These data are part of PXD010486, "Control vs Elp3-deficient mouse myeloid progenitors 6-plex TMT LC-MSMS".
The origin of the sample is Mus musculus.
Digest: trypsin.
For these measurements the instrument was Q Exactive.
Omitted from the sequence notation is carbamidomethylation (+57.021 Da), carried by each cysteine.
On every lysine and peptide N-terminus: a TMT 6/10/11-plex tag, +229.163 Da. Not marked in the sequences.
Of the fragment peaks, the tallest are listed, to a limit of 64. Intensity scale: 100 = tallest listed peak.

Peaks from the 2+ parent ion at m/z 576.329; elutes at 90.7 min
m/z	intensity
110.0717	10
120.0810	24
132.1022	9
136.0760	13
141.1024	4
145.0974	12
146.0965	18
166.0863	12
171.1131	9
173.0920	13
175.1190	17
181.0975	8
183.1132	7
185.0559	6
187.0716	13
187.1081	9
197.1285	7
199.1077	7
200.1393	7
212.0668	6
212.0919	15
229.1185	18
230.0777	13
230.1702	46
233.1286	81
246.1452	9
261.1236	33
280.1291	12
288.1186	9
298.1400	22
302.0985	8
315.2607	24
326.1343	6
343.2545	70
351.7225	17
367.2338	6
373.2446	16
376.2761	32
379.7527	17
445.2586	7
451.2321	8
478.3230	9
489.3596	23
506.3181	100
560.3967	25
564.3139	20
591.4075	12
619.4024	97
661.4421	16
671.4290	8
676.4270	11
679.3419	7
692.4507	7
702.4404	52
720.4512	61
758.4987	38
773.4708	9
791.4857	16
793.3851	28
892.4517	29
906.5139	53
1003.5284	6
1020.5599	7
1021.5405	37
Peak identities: 132.1022 y1 | 246.1452 y2 | 343.2545 b1 | 506.3181 b2 | 619.4024 b3 | 720.4512 b4 | 791.4857 b5 | 906.5139 b6 | 1020.5599 b7 | 229.1185 y2-NH3 | 702.4404 b4-H2O | 773.4708 b5-H2O | 1003.5284 b7-NH3 | 315.2607 a1 | 478.3230 a2 | 591.4075 a3 | 692.4507 a4 | 145.0974 int(TA-CO) | 173.0920 int(TA) | 187.0716 int(AD) | 230.0777 int(DN) | 288.1186 int(TAD) | 136.0760 imm Y | 230.1702 intact tag
Putative IDs:
1. IYLTADNL, probability 99%
Modifications: only the fixed ones
Molecular formula: C50[13C]4H87N10[15N]O16
Theoretical neutral mass: 1150.6437 Da
Explained intensity: 50%
Backbone bonds with an ion: 7 of 7
Source protein: Prohibitin-2 (Phb2, O35129)
Protein positions: 271-278